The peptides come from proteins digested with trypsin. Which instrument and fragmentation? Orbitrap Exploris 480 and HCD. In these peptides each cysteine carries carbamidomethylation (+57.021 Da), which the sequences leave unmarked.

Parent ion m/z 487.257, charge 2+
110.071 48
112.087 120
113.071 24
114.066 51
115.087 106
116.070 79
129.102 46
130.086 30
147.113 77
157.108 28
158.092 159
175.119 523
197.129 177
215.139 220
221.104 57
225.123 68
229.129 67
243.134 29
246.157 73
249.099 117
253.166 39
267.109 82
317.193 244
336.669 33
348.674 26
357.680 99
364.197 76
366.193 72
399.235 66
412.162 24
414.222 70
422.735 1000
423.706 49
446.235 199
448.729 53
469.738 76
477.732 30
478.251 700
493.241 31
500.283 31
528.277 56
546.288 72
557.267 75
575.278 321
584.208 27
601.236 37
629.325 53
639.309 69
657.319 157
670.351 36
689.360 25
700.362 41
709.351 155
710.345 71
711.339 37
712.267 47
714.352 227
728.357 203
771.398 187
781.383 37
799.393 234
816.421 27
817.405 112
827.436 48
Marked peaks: 175.12 y1 +R | 246.16 y2 +A | 317.19 y3 +A | 446.24 y4 +E | 575.28 y5 +E | 366.19 y6²⁺ +R | 422.74 y7²⁺ +L | 243.13 b2 +EL | 399.24 b3 +R | 528.28 b4 +E | 657.32 b5 +E | 728.36 b6 +A | 799.39 b7 +A | 157.11 y1-H2O | 158.09 y1-NH3 | 229.13 y2-NH3 | 557.27 y5-H2O | 714.35 y6-NH3 | 357.68 y6-NH3²⁺ | 827.44 y7-NH3 | 414.22 y7-NH3²⁺ | 225.12 b2-H2O | 639.31 b5-H2O | 710.35 b6-H2O | 781.38 b7-H2O | 215.14 a2 | 500.28 a4 | 629.33 a5 | 700.36 a6 | 771.40 a7 | 478.25 precursor-H2O²⁺ | 112.09 imm R-NH3
Likeliest peptide: ELREEAAR
Posterior probability: 99%
Molecular formula: C39H68N14O15
Explained intensity: 74%
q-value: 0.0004